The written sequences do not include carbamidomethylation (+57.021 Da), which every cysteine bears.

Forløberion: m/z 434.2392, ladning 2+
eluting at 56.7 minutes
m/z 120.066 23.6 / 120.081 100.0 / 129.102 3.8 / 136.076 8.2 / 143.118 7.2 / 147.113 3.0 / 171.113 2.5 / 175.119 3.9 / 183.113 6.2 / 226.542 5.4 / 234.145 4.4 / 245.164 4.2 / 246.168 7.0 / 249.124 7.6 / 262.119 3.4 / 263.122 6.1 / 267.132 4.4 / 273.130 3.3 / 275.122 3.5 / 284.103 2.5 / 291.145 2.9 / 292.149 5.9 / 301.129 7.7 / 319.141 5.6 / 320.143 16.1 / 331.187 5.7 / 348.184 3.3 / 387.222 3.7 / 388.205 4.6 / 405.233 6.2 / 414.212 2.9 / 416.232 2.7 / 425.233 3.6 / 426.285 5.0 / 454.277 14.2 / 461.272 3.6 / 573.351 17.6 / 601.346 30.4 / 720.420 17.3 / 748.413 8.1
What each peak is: 120.066 -> y1, 267.132 -> y2, 454.277 -> b4, 601.346 -> b5, 748.413 -> b6, 249.124 -> y2-H2O, 426.285 -> a4, 573.351 -> a5, 720.420 -> a6, 425.233 -> precursor-H2O 2+, 120.081 -> imm(F)
Best hit: RPTVFFT, good, 85%
Modified residues: none; Chemical formula: C42H62N10O10; Precursor mass error: -1.4 ppm; Bond coverage: 3 of 6; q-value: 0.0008; Source protein: ABC transporter substrate-binding protein (CBS1_02065, A0ABX5QQP1); Species: Fervidobacterium changbaicum; Peptide ends: one end was not made by the enzyme; Stretches of unproven order: R1-V4

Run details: Origin (species): Fervidobacterium changbaicum. Recorded for this sample: strain: CBS-1; genome: CP026721. Proteolytic enzyme: trypsin. Instrument used: Orbitrap Exploris 480.